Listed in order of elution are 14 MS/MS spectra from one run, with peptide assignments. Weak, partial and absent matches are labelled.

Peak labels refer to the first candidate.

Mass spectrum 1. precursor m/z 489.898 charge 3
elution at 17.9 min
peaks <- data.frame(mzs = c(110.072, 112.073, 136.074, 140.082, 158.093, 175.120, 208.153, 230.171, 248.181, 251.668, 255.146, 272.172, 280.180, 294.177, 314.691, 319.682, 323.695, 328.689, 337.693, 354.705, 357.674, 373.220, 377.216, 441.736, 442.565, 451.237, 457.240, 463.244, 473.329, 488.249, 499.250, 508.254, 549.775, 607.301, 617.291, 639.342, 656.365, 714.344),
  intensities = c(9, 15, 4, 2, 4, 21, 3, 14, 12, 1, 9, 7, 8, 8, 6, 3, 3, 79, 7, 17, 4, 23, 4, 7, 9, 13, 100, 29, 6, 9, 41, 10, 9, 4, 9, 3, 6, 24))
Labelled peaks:
175.120 y1
272.172 y2
373.220 y3
488.249 y4
617.291 y5
714.344 y6
357.674 y6^2
294.177 b4^2
158.093 y1-17
255.146 y2-17
656.365 b5-98
328.689 b5-98^2
377.216 b6-98^2
441.736 b7-98^2
499.250 b8-98^2
549.775 b9-98^2
457.240 p-98^3
230.171 intact tag
Shortlist:
* [TMT6plex]-RGSGS[Phospho]PEDTPR	0.98
Theoretical neutral mass: 1466.6718 Da; From protein: Dedicator of cytokinesis protein 6 (DOCK6, Q96HP0); Position in protein: 174-184; Stretches of unproven order: R1-G4

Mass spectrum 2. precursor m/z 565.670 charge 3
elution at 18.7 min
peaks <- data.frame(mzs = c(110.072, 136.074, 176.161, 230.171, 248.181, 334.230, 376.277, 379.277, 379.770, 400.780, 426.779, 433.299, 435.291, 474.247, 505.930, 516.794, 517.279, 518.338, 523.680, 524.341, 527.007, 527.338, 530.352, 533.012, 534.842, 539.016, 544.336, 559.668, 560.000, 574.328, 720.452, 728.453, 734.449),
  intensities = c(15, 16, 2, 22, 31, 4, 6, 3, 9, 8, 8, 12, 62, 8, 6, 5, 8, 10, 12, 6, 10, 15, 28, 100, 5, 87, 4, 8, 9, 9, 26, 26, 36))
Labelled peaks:
376.277 y1
433.299 y2
530.352 y3
728.453 y5
400.780 b3^2
517.279 y7-18^2
435.291 b4-98^2
574.328 b6-18^2
533.012 p-98^3
559.668 p-18^3
560.000 p-17^3
230.171 intact tag
Shortlist:
* [TMT6plex]-GK[TMT6plex]RS[Phospho]PTPGK[TMT6plex]	0.80

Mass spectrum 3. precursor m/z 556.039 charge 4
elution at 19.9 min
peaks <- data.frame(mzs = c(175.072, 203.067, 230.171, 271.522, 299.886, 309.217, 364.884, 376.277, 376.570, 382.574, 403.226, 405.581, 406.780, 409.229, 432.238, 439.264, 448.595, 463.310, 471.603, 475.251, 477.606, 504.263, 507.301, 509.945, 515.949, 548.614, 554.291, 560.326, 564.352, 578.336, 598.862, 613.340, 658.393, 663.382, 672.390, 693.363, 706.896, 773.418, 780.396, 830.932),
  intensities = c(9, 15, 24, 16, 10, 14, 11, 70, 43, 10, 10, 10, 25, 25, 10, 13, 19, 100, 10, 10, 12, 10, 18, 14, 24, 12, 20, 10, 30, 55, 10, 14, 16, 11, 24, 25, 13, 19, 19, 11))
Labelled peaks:
376.277 y1
463.310 y2
578.336 y3
693.363 y4
780.396 y5
613.340 b6^2
409.229 b6^3
560.326 y3-18
406.780 b3-98^2
564.352 b6-98^2
672.390 b8-98^2
773.418 b10-98^2
830.932 b11-98^2
175.072 internal SD-28
203.067 internal SD
230.171 intact tag
Shortlist:
* [TMT6plex]-RK[TMT6plex]S[Phospho]LSDSESDDSK[TMT6plex]	0.85
* [TMT6plex]-RK[TMT6plex]SLS[Phospho]DSESDDSK[TMT6plex]	0.10
Positional isomers that this scan does not fully resolve.
Theoretical neutral mass: 2220.1244 Da; From protein: Chromobox protein homolog 3 (CBX3, Q13185); Position in protein: 91-103; Stretches of unproven order: R1-D6, S7-E8

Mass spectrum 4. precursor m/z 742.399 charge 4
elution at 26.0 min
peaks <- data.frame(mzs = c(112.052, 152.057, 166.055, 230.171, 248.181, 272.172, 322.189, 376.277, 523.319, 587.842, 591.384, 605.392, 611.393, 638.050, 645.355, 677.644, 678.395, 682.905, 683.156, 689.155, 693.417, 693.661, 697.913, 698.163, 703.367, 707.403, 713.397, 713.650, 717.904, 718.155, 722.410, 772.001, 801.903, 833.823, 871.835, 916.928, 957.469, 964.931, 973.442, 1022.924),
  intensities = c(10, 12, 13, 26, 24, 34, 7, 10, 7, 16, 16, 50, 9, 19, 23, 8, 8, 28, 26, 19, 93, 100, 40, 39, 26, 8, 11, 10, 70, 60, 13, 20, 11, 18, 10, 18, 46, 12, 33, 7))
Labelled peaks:
272.172 y2
638.050 y12^3
703.367 b5
957.469 b8-98
717.904 p-98^4
230.171 intact tag
718.155 p-98^4 M+1
Shortlist:
* [TMT6plex]-VGMADANS[Phospho]PPK[TMT6plex]PLSK[TMT6plex]PRT[Phospho]PR	0.30
* [TMT6plex]-VGMADANS[Phospho]PPK[TMT6plex]PLS[Phospho]K[TMT6plex]PRTPR	0.10
Positional isomers that this scan does not fully resolve.

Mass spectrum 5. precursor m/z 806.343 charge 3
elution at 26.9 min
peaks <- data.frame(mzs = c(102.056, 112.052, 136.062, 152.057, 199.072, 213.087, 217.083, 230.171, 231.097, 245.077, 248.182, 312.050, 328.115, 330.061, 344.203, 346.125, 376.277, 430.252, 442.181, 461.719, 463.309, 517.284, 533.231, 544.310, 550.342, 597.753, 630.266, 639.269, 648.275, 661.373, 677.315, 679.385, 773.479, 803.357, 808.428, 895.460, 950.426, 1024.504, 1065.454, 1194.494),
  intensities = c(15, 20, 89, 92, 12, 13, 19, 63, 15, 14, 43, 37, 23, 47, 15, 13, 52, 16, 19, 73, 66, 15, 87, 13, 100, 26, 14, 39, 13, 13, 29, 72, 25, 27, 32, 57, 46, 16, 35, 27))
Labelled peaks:
376.277 y1
463.309 y2
550.342 y3
679.385 y4
808.428 y5
895.460 y6
1024.504 y7
430.252 b2
517.284 b3
677.315 b4
661.373 y4-18
803.357 b6-98
950.426 b7-98
1065.454 b8-98
1194.494 b9-98
199.072 internal ES-18
213.087 internal ET-18
217.083 internal ES
231.097 internal ET
245.077 internal DE
328.115 internal DET-18
346.125 internal DET
102.056 imm(E)
230.171 intact tag
Shortlist:
* [TMT6plex]-AESC[Carbamidomethyl]GS[Phospho]FDETESEESSK[TMT6plex]	0.99
Theoretical neutral mass: 2416.0031 Da; From protein: Sorting nexin-24 (SNX24, Q9Y343); Position in protein: 111-127; Stretches of unproven order: A1-E2, G5-T10

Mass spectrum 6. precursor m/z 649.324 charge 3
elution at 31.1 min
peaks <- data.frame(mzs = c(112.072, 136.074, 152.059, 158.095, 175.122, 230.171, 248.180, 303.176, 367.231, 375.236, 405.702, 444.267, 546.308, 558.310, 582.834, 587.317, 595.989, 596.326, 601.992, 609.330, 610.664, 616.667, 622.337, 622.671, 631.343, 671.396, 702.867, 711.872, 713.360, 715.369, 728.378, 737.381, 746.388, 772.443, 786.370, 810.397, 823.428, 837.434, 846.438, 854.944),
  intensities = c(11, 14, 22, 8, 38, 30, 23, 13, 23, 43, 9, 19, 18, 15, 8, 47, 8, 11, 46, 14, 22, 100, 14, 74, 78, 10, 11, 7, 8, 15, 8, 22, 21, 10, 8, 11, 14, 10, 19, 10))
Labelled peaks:
175.122 y1
375.236 y3
587.317 y5
444.267 b2
558.310 b3
671.396 b4
772.443 b5
546.308 b7^2
786.370 b11^2
158.095 y1-17
702.867 y12-98^2
631.343 b9-98^2
737.381 b11-98^2
837.434 b13-98^2
616.667 p-98^3
136.074 imm(Y)
230.171 intact tag
Shortlist:
* [TMT6plex]-VDNLTYRTS[Phospho]PDSLR	0.95
Theoretical neutral mass: 1944.9509 Da; From protein: Serine/arginine-rich splicing factor 8 (SRSF8, Q9BRL6); Position in protein: 18-31; Stretches of unproven order: V1-D2, Y6-R7, T8-S9, P10-D11, S12-L13

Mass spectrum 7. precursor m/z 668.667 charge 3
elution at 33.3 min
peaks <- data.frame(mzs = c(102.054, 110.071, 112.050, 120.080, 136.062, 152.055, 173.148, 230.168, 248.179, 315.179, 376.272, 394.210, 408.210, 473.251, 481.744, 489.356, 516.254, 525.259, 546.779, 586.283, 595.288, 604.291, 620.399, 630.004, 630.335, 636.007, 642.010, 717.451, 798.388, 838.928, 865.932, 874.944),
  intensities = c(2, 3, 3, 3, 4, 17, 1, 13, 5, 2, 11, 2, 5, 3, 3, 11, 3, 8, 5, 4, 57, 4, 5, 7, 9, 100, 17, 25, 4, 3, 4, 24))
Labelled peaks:
376.272 y1
489.356 y2
620.399 y3
717.451 y4
595.288 y8^2
473.251 b2
315.179 b3^2
408.210 b5^2
481.744 b6^2
525.259 b7^2
586.283 y8-18^2
798.388 b5-17
516.254 b7-18^2
636.007 p-98^3
102.054 imm(E)
120.080 imm(F)
230.168 intact tag
Shortlist:
* [TMT6plex]-QDRGEFSAS[Phospho]PMLK[TMT6plex]	0.80
* [TMT6plex]-QDRGEFS[Phospho]ASPMLK[TMT6plex]	0.20
Positional isomers that this scan does not fully resolve.
From protein: Serine/arginine repetitive matrix protein 2 (SRRM2, Q9UQ35); Position in protein: 1116-1128

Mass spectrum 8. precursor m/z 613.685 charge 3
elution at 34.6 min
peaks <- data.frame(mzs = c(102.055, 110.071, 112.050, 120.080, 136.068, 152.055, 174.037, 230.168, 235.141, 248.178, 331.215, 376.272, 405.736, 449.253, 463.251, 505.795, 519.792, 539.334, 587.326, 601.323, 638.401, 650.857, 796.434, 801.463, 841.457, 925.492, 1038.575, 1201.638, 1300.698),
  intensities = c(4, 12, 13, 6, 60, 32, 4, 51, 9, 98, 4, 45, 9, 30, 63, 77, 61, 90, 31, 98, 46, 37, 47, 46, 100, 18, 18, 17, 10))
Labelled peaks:
376.272 y1
539.334 y2
638.401 y3
801.463 y4
1038.575 b5
519.792 b5^2
1201.638 b6
601.323 b6^2
1300.698 b7
650.857 b7^2
230.168 intact tag
Shortlist:
* [TMT6plex]-GQS[Phospho]VK[TMT6plex]YVYK[TMT6plex]	0.95
Theoretical neutral mass: 1838.0312 Da; From protein: RAB6A-GEF complex partner protein 2 (RGP1, Q92546); Position in protein: 129-137; Stretches of unproven order: G1-K5

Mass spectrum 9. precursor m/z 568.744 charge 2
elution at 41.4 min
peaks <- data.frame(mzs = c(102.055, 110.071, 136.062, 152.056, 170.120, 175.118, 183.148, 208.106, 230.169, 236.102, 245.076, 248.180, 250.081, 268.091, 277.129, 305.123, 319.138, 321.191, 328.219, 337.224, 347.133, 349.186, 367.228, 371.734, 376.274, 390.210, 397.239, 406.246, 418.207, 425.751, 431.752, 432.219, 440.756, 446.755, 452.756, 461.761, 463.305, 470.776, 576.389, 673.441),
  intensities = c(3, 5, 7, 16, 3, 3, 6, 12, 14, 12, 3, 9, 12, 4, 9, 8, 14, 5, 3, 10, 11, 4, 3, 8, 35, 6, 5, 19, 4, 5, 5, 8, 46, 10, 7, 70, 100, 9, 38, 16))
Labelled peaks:
376.274 y1
463.305 y2
576.389 y3
673.441 y4
337.224 y4^2
328.219 y4-18^2
371.734 y5-98^2
102.055 a1
230.169 intact tag
Shortlist:
* [Acetyl]-SS[Phospho]S[Phospho]PLSK[TMT6plex]	0.60
* [Acetyl]-S[Phospho]SS[Phospho]PLSK[TMT6plex]	0.35
Positional isomers that this scan does not fully resolve.

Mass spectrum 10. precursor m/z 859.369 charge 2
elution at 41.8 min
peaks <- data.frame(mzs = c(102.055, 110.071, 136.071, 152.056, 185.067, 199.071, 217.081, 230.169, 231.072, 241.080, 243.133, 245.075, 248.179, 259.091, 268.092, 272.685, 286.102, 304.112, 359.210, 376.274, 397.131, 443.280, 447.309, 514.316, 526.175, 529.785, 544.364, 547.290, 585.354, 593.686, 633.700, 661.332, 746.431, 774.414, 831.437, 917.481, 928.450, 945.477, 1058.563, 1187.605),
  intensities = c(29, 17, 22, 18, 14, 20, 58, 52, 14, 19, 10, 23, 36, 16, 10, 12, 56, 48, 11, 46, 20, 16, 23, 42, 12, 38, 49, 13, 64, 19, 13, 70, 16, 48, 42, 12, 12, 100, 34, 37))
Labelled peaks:
359.210 b1
547.290 b3
661.332 b4
774.414 b5
831.437 b6
945.477 b7
1058.563 b8
1187.605 b9
217.081 y2-98
304.112 y3-98
928.450 b7-17
917.481 a7
102.055 imm(E)
230.169 intact tag
Shortlist:
* [TMT6plex]-ESTNLGNLEESS[Phospho]E	0.98
Theoretical neutral mass: 1716.7294 Da; From protein: Rab proteins geranylgeranyltransferase component A 1 (CHM, P24386); Position in protein: 641-653; Stretches of unproven order: S2-T3, E10-E13

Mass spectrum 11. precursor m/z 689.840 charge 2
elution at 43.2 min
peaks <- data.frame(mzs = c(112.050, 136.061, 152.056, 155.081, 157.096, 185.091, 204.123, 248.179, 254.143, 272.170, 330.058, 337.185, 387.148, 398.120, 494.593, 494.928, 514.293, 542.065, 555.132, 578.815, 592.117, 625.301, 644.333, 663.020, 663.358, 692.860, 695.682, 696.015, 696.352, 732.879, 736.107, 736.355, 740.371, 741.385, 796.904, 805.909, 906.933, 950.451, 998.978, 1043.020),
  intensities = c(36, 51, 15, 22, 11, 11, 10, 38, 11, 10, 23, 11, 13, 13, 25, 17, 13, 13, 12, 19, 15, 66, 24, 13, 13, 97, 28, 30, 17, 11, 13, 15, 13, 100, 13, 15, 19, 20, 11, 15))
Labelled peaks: -
Shortlist: unidentified

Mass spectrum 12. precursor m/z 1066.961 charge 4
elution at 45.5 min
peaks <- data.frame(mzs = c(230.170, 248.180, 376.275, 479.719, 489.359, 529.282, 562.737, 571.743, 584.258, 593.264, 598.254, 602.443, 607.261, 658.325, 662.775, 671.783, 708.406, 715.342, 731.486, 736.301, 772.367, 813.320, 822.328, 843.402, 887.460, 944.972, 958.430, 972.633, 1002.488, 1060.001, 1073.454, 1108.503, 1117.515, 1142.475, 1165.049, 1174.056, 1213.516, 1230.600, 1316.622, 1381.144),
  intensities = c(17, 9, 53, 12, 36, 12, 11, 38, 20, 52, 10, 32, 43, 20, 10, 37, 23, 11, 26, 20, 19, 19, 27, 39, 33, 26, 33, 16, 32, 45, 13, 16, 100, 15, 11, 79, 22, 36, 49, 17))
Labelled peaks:
376.275 y1
489.359 y2
602.443 y3
731.486 y4
972.633 y6
708.406 y10^2
887.460 y13^2
944.972 y14^2
1002.488 y15^2
1060.001 y16^2
1117.515 y17^2
1174.056 y18^2
1230.600 y19^2
1316.622 y21^2
1381.144 y22^2
1108.503 y17-18^2
1165.049 y18-18^2
230.170 intact tag
Shortlist:
* [TMT6plex]-M[Oxidation]ES[Phospho]EGGADDSAEEGDLLDDDDNEDRGDDQLELIK[TMT6plex]	0.80
* [TMT6plex]-M[Oxidation]ESEGGADDS[Phospho]AEEGDLLDDDDNEDRGDDQLELIK[TMT6plex]	0.10
Positional isomers that this scan does not fully resolve.
From protein: Heterogeneous nuclear ribonucleoproteins C1/C2 (HNRNPC, P07910); Position in protein: 251-284

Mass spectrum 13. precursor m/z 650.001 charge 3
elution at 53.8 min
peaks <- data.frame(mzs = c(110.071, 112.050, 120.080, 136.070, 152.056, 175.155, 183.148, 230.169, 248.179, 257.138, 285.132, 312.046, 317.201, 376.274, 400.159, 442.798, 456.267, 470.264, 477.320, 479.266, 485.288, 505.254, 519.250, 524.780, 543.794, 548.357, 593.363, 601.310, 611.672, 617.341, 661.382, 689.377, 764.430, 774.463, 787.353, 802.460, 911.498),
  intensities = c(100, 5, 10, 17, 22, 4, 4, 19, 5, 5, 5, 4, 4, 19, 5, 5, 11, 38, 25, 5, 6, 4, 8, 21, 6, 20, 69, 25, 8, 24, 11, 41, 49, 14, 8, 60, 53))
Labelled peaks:
376.274 y1
477.320 y2
548.357 y3
764.430 y5
911.498 y6
524.780 y7^2
317.201 b1
787.353 b5
519.250 b7^2
485.288 b3-98
689.377 b5-98
802.460 b6-98
470.264 b7-98^2
543.794 b8-98^2
601.310 b9-98^2
617.341 p-98^3
257.138 internal HF-28
285.132 internal HF
400.159 internal HFD
110.071 imm(H)
120.080 imm(F)
230.169 intact tag
Shortlist:
* [TMT6plex]-SVS[Phospho]GFLHFDTATK[TMT6plex]	0.90
* [TMT6plex]-S[Phospho]VSGFLHFDTATK[TMT6plex]	0.05
Positional isomers that this scan does not fully resolve.
Theoretical neutral mass: 1946.9909 Da; From protein: Nuclear pore complex protein Nup205 (NUP205, Q92621); Position in protein: 1165-1177; Stretches of unproven order: V2-F5, D9-T10

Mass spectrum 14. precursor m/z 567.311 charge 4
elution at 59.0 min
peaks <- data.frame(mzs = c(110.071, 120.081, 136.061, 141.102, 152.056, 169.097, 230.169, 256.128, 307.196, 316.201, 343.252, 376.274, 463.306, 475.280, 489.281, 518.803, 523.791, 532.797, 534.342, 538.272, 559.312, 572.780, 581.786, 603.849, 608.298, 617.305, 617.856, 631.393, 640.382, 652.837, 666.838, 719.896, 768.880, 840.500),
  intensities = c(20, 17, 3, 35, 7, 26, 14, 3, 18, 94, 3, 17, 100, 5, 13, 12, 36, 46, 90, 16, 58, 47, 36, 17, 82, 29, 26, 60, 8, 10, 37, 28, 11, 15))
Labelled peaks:
376.274 y1
463.306 y2
534.342 y3
631.393 y4
316.201 y4^2
343.252 b1
538.272 b7^2
581.786 b8^2
617.305 b9^2
666.838 b10^2
768.880 b12^2
307.196 y4-18^2
640.382 b4-98
840.500 b6-98
489.281 b7-98^2
532.797 b8-98^2
572.780 b8-18^2
608.298 b9-18^2
617.856 b10-98^2
719.896 b12-98^2
141.102 internal PA-28
169.097 internal PA
256.128 internal PAS
110.071 imm(H)
120.081 imm(F)
230.169 intact tag
Shortlist:
* [TMT6plex]-ILS[Phospho]DVTHSAVFGVPASK[TMT6plex]	0.85
* [TMT6plex]-ILSDVT[Phospho]HSAVFGVPASK[TMT6plex]	0.10
Positional isomers that this scan does not fully resolve.
Theoretical neutral mass: 2265.2176 Da; From protein: AP2-associated protein kinase 1 (AAK1, Q2M2I8); Position in protein: 635-651; Stretches of unproven order: L2-H7, F11-G12

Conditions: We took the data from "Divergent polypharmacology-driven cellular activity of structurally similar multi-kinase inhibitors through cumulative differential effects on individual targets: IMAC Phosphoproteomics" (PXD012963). Organism of origin: Homo sapiens. The study compares two structurally related multi-kinase inhibitors, foretinib and cabozantinib, in lung cancer cells to explain their different anticancer activity. This dataset holds IMAC phosphoproteomics of H1155 cells treated with either drug or DMSO in duplicate, with all six samples combined in one TMT 6-plex pool and split into fractions. Recorded for this sample: strain: NCI-H1155; material: cells; health: lung cancer cell line; dose: 1 µM; time: 3 h; extract: IMAC phosphopeptide enrichment; tmt channels: DMSO vehicle, foretinib, cabozantinib (duplicates each). The peptides result from digestion with trypsin. MS instrument: Q Exactive.